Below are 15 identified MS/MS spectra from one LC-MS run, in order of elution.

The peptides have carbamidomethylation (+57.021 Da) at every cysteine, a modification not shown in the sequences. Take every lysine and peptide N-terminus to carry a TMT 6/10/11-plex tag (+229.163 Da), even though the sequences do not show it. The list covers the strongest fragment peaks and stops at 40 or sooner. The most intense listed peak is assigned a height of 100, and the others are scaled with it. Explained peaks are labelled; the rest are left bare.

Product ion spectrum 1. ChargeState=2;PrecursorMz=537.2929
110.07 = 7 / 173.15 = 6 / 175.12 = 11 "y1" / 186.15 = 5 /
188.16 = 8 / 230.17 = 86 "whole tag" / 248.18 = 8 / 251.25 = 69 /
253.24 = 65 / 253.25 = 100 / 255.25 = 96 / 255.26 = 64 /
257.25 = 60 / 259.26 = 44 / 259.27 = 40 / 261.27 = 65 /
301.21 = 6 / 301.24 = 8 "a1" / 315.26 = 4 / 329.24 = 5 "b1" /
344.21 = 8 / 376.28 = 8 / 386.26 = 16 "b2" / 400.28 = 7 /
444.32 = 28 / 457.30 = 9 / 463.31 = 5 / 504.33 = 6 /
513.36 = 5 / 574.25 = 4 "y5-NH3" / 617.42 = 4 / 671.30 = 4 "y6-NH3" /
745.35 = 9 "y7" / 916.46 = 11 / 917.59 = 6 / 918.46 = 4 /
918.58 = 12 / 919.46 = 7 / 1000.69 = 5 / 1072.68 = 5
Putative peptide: VGPPMGMR - high

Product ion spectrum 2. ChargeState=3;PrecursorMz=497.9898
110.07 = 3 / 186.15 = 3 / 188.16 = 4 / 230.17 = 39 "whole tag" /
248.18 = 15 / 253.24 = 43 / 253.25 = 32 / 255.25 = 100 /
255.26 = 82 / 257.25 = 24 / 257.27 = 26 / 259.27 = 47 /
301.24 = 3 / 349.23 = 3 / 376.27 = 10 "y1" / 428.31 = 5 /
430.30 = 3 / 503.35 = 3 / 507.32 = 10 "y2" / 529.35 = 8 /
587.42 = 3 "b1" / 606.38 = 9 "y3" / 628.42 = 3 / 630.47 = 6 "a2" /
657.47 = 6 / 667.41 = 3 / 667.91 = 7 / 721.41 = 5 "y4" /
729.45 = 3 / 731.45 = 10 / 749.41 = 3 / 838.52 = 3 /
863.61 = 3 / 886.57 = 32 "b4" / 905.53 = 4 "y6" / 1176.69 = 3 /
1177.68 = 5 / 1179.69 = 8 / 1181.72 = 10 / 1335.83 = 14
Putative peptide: KALDVMK - high

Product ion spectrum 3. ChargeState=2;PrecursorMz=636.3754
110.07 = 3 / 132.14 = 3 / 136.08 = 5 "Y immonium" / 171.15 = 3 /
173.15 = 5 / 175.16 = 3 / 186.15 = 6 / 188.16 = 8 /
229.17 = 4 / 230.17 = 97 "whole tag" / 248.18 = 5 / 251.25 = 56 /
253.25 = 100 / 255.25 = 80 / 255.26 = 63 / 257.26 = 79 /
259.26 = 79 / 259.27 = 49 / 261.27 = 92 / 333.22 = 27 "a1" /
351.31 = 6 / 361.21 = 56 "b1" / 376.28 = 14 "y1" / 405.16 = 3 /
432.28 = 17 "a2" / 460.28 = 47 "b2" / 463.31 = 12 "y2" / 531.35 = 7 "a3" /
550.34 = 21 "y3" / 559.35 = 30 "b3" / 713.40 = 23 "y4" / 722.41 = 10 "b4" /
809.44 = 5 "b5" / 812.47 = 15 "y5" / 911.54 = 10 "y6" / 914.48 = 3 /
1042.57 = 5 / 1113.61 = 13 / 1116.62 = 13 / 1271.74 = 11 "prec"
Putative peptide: MVVYSSK - very high

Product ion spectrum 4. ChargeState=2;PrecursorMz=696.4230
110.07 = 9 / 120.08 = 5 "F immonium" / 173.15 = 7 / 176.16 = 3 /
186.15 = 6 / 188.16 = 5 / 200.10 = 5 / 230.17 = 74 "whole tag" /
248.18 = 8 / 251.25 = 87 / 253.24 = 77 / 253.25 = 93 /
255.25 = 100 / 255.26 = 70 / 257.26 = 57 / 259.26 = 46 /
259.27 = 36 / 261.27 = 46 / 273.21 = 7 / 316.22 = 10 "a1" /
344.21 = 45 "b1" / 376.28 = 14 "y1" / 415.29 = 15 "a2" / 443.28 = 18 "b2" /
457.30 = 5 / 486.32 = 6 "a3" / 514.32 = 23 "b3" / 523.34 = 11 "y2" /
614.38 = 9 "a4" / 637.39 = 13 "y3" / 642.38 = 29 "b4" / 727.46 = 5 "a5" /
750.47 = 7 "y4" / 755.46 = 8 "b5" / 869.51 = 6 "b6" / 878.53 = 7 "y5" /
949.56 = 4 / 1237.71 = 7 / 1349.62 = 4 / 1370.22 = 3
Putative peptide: NVAQINFK - very high

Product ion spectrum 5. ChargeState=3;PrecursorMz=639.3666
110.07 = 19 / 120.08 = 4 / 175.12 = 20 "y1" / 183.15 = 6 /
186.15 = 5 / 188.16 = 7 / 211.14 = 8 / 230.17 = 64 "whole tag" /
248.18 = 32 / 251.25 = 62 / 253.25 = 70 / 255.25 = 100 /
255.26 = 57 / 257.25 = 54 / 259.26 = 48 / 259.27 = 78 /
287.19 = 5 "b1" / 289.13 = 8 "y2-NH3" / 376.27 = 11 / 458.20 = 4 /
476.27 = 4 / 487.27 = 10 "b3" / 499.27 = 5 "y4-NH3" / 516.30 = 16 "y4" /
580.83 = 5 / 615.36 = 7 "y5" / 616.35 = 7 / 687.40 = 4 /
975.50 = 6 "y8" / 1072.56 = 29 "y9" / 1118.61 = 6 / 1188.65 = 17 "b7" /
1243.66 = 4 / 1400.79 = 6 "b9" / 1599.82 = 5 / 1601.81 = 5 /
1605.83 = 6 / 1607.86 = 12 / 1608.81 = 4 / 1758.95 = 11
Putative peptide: GAEKPSCLVPLMR - very high

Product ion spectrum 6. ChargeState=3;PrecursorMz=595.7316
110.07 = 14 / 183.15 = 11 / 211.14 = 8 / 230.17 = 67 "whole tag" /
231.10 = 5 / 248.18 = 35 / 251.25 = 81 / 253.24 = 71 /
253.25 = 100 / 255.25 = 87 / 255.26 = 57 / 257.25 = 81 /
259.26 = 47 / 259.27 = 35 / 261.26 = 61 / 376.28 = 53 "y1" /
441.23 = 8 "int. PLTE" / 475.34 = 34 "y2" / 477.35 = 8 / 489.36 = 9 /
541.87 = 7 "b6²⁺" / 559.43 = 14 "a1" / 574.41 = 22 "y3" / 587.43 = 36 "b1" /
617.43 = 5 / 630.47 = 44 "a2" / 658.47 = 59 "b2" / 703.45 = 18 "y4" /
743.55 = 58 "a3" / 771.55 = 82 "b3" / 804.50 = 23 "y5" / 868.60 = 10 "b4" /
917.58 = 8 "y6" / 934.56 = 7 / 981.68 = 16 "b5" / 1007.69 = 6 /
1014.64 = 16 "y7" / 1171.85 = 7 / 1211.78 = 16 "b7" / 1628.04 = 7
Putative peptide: KALPLTEVVK - very high

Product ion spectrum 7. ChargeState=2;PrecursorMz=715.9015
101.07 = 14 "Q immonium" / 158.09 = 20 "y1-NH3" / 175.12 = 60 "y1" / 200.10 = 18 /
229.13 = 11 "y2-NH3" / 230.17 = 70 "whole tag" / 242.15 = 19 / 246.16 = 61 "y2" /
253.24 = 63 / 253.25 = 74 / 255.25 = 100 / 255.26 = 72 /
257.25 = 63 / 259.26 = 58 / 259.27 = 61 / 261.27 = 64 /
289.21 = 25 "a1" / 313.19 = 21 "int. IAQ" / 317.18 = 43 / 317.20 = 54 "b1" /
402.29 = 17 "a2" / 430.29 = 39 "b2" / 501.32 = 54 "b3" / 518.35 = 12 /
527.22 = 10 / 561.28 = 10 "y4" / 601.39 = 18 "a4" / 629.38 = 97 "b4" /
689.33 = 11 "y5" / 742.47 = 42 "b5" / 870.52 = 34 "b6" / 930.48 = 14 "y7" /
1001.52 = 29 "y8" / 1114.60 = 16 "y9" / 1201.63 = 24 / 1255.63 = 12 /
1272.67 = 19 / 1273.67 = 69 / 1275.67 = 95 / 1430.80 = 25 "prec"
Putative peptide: SIAQLQWEAR - very high

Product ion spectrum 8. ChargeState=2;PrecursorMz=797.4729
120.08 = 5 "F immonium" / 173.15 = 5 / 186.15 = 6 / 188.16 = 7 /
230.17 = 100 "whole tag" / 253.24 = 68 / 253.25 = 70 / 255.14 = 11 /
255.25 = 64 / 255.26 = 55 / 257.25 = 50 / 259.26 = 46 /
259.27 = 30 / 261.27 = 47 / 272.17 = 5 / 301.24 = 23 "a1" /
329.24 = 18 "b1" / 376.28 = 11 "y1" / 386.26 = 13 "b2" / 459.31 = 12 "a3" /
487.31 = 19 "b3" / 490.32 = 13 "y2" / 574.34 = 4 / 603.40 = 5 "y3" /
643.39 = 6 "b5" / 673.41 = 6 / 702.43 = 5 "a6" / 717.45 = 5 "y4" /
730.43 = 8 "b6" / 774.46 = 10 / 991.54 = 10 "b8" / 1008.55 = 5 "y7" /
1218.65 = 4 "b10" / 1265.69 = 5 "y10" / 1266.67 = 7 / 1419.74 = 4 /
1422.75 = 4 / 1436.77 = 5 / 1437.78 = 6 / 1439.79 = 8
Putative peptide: VGTVGSFNLNK - very high

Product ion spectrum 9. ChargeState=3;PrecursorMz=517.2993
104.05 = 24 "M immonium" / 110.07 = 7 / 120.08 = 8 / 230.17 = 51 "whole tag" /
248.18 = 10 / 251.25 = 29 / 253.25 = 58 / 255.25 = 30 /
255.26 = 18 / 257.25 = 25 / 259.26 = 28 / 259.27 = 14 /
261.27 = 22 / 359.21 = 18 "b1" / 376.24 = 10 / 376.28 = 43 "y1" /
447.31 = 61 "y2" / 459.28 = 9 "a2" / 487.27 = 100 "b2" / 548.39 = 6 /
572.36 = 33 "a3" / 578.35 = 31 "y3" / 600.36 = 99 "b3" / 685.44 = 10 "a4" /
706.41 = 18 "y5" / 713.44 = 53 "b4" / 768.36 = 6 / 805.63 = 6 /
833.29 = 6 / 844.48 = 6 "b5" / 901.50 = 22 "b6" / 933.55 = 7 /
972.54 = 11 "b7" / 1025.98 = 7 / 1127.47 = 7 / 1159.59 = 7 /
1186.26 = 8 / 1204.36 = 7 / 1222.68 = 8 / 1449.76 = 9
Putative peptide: EQLLMGAMAK - very high

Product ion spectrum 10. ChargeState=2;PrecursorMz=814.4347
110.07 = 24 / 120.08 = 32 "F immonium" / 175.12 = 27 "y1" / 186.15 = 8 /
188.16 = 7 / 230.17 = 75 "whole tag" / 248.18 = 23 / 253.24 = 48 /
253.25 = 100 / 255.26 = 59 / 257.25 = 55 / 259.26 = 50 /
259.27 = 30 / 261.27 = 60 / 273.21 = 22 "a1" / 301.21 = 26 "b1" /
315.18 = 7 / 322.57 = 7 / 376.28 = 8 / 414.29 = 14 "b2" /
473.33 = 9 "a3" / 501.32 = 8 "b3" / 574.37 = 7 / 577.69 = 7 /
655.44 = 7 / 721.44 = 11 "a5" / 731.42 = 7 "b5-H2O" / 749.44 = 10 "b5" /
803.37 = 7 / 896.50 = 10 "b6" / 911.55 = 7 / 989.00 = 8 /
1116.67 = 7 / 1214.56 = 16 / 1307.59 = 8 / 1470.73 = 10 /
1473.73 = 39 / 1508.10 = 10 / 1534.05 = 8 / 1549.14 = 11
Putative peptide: ALSTFFNENSLR - very high

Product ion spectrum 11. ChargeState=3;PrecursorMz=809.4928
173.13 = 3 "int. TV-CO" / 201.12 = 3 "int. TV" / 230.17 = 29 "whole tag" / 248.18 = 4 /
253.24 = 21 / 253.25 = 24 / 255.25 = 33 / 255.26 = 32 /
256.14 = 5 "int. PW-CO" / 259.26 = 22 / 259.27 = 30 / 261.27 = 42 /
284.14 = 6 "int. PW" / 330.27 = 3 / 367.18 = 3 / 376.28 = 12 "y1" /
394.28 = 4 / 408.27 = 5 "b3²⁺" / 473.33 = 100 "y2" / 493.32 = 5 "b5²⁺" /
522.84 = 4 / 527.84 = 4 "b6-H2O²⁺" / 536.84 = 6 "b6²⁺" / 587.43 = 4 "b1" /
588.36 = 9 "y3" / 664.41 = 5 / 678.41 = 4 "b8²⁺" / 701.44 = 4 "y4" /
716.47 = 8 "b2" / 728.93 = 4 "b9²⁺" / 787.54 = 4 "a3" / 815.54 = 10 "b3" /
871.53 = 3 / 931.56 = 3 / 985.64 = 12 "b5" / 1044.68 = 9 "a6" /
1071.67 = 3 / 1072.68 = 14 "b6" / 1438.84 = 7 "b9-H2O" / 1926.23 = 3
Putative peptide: KEVIGSPWTVAVIDPK - very high

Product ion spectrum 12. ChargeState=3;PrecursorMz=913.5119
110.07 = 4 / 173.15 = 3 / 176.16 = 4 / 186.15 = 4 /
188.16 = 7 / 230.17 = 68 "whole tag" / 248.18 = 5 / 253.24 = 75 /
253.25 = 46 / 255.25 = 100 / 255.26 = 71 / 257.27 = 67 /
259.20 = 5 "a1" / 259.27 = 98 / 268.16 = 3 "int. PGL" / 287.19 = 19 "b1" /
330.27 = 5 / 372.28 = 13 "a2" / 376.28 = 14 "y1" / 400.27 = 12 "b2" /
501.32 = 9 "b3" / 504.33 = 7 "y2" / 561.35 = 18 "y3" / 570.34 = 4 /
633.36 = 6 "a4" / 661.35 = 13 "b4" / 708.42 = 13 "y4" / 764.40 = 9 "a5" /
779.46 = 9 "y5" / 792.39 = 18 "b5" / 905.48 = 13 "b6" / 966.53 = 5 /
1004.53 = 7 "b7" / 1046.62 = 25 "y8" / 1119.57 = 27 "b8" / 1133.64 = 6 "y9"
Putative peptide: GITCMLVDKESPGLAFGQK - very high

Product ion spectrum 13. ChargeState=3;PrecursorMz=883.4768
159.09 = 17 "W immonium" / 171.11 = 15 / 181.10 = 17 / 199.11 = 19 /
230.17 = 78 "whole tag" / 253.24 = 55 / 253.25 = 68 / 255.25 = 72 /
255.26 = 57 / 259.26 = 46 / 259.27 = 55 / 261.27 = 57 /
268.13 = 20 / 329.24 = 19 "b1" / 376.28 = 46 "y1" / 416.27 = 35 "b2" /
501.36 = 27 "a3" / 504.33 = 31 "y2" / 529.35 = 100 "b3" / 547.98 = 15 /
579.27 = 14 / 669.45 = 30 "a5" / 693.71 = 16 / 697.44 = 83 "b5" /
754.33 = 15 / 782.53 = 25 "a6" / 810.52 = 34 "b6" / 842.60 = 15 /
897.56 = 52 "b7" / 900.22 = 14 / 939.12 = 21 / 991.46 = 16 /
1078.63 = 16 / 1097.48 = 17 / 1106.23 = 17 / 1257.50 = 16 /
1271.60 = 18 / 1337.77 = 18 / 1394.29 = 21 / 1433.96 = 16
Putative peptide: VSLPALSPTMEMGTINSWQK - high

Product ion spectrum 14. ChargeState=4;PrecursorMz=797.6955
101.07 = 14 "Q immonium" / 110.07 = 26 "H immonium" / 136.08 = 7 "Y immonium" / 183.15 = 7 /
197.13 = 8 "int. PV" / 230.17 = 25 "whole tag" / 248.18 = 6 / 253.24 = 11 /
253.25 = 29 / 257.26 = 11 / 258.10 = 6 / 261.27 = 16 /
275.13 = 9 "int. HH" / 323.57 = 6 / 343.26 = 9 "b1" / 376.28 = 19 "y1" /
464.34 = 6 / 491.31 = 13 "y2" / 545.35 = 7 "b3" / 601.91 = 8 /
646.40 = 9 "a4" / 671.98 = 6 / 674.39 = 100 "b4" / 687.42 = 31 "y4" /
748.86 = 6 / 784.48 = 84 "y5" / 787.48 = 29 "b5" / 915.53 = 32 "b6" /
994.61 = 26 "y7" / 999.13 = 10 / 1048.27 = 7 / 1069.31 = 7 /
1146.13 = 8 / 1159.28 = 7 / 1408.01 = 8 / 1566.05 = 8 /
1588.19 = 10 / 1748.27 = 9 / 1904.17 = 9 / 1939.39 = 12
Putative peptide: ITTEIQLNAAMDYLLHHPLPPVDK - high

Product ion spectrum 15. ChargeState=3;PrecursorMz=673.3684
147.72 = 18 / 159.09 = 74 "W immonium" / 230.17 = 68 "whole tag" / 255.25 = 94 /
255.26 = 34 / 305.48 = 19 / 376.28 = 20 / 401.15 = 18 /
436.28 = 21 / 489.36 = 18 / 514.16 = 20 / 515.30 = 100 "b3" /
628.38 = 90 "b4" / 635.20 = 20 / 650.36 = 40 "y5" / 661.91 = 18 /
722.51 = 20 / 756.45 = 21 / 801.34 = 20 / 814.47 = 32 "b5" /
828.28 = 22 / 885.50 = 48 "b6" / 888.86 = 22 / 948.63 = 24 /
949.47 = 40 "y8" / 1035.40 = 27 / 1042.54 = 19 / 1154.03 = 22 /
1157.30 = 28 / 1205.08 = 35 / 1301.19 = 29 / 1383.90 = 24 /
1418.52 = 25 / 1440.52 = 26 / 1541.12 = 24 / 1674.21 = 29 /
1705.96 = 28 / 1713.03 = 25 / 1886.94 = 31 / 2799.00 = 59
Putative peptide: VADLWAIASPDFQISR - high

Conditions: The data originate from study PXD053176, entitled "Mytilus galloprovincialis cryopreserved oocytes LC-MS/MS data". Derived from Mytilus galloprovincialis. Sample conditions: material: oocytes; multiplexed conditions: seawater control, DMSO 1.5 M, ethylene glycol 1.5 M, each cryoprotectant with flash freezing or monitored slow freezing; fraction: 7. Proteins were cut into peptides with trypsin. Instrument of acquisition: LTQ Orbitrap Elite.